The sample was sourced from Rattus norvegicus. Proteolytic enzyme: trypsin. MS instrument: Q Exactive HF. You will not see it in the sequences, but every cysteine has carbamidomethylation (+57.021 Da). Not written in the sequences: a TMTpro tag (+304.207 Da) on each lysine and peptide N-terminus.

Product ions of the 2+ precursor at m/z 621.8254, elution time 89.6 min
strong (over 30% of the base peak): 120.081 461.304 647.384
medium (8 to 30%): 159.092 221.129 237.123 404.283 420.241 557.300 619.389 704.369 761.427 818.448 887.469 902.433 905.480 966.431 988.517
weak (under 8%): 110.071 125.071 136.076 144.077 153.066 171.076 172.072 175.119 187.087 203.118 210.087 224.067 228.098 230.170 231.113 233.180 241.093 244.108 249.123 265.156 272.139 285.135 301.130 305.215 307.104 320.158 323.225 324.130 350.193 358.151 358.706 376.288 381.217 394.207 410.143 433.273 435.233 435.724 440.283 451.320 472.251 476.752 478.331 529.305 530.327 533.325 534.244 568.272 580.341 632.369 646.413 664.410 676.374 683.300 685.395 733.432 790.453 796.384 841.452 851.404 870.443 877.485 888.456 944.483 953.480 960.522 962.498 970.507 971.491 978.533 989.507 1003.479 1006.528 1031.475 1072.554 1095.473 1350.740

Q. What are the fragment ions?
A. 237.123 (y2), 404.283 (b1), 461.304 (b2), 647.384 (b3), 761.427 (b4), 818.448 (b5), 905.480 (b6), 1006.528 (b7), 320.158 (y3-H2O), 887.469 (b6-H2O), 888.456 (b6-NH3), 988.517 (b7-H2O), 989.507 (b7-NH3), 376.288 (a1), 619.389 (a3), 733.432 (a4), 790.453 (a5), 877.485 (a6), 978.533 (a7), 144.077 (internal-NG-CO), 172.072 (internal-NG), 221.129 (internal-TF-CO), 231.113 (internal-TF-H2O), 244.108 (internal-GW), 249.123 (internal-TF), 301.130 (internal-WN), 358.151 (internal-GWN), 120.081 (imm F), 159.092 (imm W), 305.215 (cleaved tag)

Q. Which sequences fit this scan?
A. VGWNGSTFA, 0.99